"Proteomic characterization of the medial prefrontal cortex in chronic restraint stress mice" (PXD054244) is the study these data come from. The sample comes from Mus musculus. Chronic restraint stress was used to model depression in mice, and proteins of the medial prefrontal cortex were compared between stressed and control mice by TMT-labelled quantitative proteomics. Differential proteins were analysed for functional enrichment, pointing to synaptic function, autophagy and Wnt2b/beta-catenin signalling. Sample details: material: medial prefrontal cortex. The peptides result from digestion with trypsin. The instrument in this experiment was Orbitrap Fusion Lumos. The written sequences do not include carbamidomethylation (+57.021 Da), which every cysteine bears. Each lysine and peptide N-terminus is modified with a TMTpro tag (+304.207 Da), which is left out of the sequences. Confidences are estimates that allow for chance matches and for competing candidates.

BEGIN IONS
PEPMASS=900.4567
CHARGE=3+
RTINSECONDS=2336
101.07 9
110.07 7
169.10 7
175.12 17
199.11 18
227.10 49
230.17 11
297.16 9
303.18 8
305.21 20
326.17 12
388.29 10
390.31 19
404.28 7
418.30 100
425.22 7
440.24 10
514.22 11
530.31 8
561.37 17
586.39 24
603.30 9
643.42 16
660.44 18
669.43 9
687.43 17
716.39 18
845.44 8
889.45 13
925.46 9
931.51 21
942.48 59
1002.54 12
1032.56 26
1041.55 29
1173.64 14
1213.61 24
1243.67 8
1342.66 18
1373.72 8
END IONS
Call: IPATEDTPEVEGDVPELYHQR [99%]
Molecular formula: C112[13C]7H184N28[15N]2O41 | Calculated monoisotopic mass: 2698.3411 Da | Precursor error: +2.7 ppm | Intensity explained: 78% | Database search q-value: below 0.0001 | Precursor neutral mass: 2698.348 Da
Fragment ions:
m/z 101.07: imm(Q)
m/z 110.07: imm(H)
m/z 169.10: int PA
m/z 175.12: y1
m/z 199.11: int TP
m/z 227.10: int PE
m/z 303.18: y2
m/z 305.21: cleaved tag
m/z 326.17: int PEV
m/z 390.31: a1
m/z 418.30: b1
m/z 440.24: y3
m/z 514.22: int PATED
m/z 586.39: b3
m/z 603.30: y4
m/z 669.43: b4-H2O
m/z 687.43: b4
m/z 716.39: y5
m/z 845.44: y6
m/z 925.46: y7-NH3
m/z 931.51: b6
m/z 942.48: y7
m/z 1032.56: b7
m/z 1041.55: y8
m/z 1213.61: y10
m/z 1342.66: y11